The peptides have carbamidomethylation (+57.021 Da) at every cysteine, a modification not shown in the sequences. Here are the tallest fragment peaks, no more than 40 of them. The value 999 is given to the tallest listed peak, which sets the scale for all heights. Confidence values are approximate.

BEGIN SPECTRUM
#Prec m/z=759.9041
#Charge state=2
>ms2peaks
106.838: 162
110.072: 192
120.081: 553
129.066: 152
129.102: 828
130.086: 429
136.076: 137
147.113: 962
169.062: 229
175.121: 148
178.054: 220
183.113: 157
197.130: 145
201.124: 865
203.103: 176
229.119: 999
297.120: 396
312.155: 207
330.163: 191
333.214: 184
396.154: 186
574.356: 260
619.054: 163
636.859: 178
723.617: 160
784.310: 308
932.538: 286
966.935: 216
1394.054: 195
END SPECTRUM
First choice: IDTEQGTSILQSVK - fairly confident
Mods: none; Backbone bonds with an ion: 6 of 13; Taxon: Mus musculus
Fragment matches:
b2	229.119
y1	147.113
a2	201.124
y1-H2O	129.102
y1-NH3	130.086
y9	932.538
y5	574.356
b3-H2O	312.155
b3	330.163
y3	333.214

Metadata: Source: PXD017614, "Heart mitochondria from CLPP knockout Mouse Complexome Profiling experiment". This one is from Mus musculus. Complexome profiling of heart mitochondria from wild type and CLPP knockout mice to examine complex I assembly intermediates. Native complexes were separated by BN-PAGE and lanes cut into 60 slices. Protein digestion was performed with trypsin. Instrument | Q Exactive. The software merged each recognised isotope cluster into one peak at charge 1.